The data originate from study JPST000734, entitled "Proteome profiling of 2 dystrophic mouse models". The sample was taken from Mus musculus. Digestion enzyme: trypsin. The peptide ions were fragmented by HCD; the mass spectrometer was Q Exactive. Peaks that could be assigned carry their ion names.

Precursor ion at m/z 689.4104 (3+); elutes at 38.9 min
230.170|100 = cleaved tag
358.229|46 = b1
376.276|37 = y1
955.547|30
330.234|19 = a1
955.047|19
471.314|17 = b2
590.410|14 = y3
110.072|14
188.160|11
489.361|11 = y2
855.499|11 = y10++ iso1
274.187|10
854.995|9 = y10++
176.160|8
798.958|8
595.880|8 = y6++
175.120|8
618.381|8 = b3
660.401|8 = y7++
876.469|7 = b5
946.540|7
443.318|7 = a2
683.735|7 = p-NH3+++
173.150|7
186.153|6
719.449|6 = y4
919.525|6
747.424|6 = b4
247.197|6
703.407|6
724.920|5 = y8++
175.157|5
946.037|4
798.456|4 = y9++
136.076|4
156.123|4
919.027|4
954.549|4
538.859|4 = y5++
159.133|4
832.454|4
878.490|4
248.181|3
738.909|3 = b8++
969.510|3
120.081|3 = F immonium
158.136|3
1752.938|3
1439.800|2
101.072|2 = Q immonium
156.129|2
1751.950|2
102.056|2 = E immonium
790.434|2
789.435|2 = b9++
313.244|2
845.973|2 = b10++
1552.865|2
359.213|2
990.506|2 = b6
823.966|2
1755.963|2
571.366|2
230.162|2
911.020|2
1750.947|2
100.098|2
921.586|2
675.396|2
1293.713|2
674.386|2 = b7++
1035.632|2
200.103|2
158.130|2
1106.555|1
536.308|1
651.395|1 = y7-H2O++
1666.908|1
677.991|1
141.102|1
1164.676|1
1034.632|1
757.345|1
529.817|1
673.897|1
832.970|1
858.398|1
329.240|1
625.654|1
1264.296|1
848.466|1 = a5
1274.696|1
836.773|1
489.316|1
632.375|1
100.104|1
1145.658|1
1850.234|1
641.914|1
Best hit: [TMT6plex]-QIFEENK[TMT6plex]ETLK[TMT6plex], near certain, 99%
Chemical formula: C85[13C]12H159N18[15N]3O27
Theoretical neutral mass: 2065.2028 Da
Share of listed intensity explained: 58%
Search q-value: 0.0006
From protein: Transmembrane protein 208 (Tmem208, Q9CR96)
Position in protein: 14-24
Species: Mus musculus